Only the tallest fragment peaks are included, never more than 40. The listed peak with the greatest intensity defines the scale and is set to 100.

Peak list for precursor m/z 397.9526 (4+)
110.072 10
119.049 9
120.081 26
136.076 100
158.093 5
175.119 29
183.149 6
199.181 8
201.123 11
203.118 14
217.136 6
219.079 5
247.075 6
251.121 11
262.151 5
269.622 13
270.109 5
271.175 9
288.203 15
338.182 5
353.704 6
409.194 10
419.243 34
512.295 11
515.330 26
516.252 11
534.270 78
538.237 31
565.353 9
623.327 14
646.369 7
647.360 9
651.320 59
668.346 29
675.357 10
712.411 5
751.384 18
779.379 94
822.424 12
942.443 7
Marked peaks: 175.119 [y1 +R], 288.203 [y2 +I], 419.243 [y3 +M], 534.270 [y4 +D], 647.360 [y5 +L], 409.194 [b3 +RHD], 538.237 [b4 +E], 269.622 [b4(2+)], 651.320 [b5 +L], 779.379 [b6 +Q], 942.443 [b7 +Y], 158.093 [y1-NH3], 271.175 [y2-NH3], 623.327 [a5], 751.384 [a6], 219.079 [internal DM-CO], 247.075 [internal DM], 110.072 [imm. H], 136.076 [imm. Y]
Interpretation: RHDELQYLDMIR
Estimated probability: 0.99
Modifications: none; Molecular formula: C68H109N21O21S; Theoretical neutral mass: 1587.7828 Da; Precursor error: -0.9 ppm; Intensity explained: 70%; Protein match: Thymidylate synthase (NEMVEDRAFT_v1g227987, A7RH38); Position in protein: 19-30; Residues the ladder does not order: R1-D3

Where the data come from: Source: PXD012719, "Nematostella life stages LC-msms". Species of origin: Nematostella vectensis. The proteins underwent trypsin digestion. Instrument = Q Exactive. Note that fragments of known charge are reported as if singly charged.